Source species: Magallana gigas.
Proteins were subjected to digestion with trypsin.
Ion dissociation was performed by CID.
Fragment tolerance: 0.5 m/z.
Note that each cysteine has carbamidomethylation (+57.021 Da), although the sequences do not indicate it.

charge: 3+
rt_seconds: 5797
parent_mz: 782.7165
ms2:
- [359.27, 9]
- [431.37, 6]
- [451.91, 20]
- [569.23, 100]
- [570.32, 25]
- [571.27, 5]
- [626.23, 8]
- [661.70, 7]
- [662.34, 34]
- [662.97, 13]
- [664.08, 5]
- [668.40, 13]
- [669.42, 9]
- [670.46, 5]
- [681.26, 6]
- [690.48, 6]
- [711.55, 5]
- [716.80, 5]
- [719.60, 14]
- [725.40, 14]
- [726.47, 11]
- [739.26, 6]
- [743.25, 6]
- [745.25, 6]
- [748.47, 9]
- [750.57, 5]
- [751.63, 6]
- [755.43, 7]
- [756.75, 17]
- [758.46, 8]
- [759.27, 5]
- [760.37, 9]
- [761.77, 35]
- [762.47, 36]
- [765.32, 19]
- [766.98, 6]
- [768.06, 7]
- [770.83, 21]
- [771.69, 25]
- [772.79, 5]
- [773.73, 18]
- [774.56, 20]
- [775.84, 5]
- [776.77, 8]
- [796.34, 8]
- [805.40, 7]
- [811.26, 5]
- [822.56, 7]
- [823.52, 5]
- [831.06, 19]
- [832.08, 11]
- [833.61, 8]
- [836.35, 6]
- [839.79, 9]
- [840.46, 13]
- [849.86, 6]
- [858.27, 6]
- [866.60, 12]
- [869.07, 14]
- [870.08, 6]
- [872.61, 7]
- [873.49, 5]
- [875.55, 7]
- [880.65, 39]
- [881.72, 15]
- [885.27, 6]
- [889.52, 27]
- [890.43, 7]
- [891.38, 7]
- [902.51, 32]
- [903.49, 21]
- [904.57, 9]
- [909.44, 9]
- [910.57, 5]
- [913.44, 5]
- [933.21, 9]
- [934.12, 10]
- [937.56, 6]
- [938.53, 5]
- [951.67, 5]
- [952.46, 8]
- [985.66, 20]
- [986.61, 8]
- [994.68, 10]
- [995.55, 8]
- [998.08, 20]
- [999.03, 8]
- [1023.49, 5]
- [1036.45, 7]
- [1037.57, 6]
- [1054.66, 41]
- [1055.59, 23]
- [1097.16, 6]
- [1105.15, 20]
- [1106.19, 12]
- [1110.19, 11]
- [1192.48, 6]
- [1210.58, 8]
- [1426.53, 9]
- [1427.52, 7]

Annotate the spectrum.
| m/z | ion |
|---|---|
| 359.27 | y3 |
| 569.23 | y5 |
| 668.40 | y6 |
| 805.40 | y7 |
| 902.51 | y8 |
| 451.91 | y8²⁺ |
| 719.60 | y13²⁺ |
| 775.84 | y14²⁺ |
| 833.61 | y15²⁺ |
| 869.07 | y16²⁺ |
| 998.08 | y18²⁺ |
| 1054.66 | y19²⁺ |
| 1105.15 | y20²⁺ |
| 681.26 | b6 |
| 796.34 | b7 |
| 909.44 | b8 |
| 1210.58 | b11 |
| 771.69 | b14²⁺ |
| 839.79 | b15²⁺ |
| 889.52 | b16²⁺ |
| 994.68 | b18²⁺ |
| 1192.48 | b11-H2O |
| 762.47 | b14-H2O²⁺ |
| 831.06 | b15-H2O²⁺ |
| 880.65 | b16-H2O²⁺ |
| 985.66 | b18-H2O²⁺ |
| 570.32 | y5 isotope |
| 903.49 | y8 isotope |
| 910.57 | b8 isotope |

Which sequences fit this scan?
HTIEEADIGEDSFPHVPIPSR (firm)